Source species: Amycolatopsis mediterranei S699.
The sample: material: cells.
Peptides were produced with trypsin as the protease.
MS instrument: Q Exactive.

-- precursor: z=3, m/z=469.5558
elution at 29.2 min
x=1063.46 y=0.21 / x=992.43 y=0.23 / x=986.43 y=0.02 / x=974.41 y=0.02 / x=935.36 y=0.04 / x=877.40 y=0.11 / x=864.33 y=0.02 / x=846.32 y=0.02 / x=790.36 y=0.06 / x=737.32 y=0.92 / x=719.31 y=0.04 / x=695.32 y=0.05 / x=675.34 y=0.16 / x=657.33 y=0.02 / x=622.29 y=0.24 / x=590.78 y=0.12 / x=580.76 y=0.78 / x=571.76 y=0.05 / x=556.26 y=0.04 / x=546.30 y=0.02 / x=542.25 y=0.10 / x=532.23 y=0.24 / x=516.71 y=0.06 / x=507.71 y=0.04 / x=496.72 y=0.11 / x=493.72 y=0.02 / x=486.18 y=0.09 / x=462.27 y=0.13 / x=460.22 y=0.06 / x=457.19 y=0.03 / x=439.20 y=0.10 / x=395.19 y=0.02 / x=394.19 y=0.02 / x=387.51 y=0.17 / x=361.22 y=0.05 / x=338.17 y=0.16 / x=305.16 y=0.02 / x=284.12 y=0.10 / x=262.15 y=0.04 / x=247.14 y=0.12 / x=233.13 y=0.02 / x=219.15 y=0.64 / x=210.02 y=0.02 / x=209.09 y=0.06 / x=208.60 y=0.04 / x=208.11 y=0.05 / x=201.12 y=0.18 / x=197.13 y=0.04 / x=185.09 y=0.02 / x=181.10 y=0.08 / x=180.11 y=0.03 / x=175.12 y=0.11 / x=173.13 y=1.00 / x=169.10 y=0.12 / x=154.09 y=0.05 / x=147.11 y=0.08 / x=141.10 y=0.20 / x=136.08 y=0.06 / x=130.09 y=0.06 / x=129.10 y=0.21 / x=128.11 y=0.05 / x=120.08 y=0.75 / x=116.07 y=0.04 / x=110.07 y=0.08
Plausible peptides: {"FVPADSDERNEK": "very high"}
PTMs: none
Monoisotopic mass: 1405.6474 Da
Mass error: -1.3 ppm
Share of listed intensity explained: 55%
Backbone bonds with an ion: 8 of 11
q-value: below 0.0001
Protein: 6-phosphogluconolactonase (pgl, A0A9R0U877)
Protein positions: 77-88
Species: Amycolatopsis mediterranei
Residues whose order the peaks leave open: F1-V2, R9-E11
What each peak is: imm F at 120.08 | y1-H2O at 129.10 | y1-NH3 at 130.09 | internal PA-CO at 141.10 | y1 at 147.11 | internal PA at 169.10 | internal VP at 197.13 | a2 at 219.15 | b2 at 247.14 | internal PAD at 284.12 | y5 2+ at 338.17 | y10 3+ at 387.51 | y7 2+ at 439.20 | internal PADSD at 486.18 | y8 2+ at 496.72 | y9 2+ at 532.23 | y4 at 546.30 | y10-H2O 2+ at 571.76 | y10 2+ at 580.76 | y5-H2O at 657.33 | y5 at 675.34 | y6 at 790.36 | y7 at 877.40 | y8-H2O at 974.41 | y8 at 992.43 | y9 at 1063.46